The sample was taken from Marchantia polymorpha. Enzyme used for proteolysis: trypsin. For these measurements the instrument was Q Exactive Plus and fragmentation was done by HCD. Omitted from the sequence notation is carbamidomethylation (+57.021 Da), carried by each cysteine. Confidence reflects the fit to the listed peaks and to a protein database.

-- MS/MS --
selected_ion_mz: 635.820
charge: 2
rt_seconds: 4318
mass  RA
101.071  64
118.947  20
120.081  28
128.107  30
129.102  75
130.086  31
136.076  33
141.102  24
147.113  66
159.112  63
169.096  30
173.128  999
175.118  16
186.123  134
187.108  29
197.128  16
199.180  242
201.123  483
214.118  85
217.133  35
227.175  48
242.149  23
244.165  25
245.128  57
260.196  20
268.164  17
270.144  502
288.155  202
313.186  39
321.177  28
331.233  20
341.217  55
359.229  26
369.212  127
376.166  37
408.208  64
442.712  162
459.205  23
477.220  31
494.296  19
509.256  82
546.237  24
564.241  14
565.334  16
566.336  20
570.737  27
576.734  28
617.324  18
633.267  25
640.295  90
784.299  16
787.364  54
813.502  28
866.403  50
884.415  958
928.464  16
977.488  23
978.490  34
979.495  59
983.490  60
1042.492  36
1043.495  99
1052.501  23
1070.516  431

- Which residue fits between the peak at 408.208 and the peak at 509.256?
  Here the gap is 101.048, a match for threonine (T) with its residue mass of 101.048.

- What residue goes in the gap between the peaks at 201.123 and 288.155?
  The match is serine (S): gap 87.032, residue mass 87.032.

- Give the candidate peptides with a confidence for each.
    TVSVPFMTSSSK (99%)

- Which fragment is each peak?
  120.08 [F immonium] | 129.10 [y(1)-H2O] | 130.09 [y(1)-NH3] | 147.11 [y(1)] | 159.11 [internal-VS-CO] | 169.10 [internal-VS-H2O] | 173.13 [a(2)] | 187.11 [internal-VS] | 197.13 [internal-VP] | 201.12 [b(2)] | 217.13 [internal-PF-CO] | 245.13 [internal-PF] | 270.14 [b(3)-H2O] | 288.16 [b(3)] | 321.18 [y(3)] | 369.21 [b(4)-H2O] | 376.17 [internal-PFM] | 408.21 [y(4)] | 442.71 [y(8)^2] | 509.26 [y(5)] | 640.30 [y(6)] | 787.36 [y(7)] | 866.40 [y(8)-H2O] | 884.42 [y(8)] | 983.49 [y(9)] | 1052.50 [y(10)-H2O] | 1070.52 [y(10)]

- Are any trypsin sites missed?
  Missed cleavages: none.

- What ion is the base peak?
  m/z 173.128 = a(2); the first 2 residues (TV), charge 1+, minus CO.

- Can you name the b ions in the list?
  b2 and b3.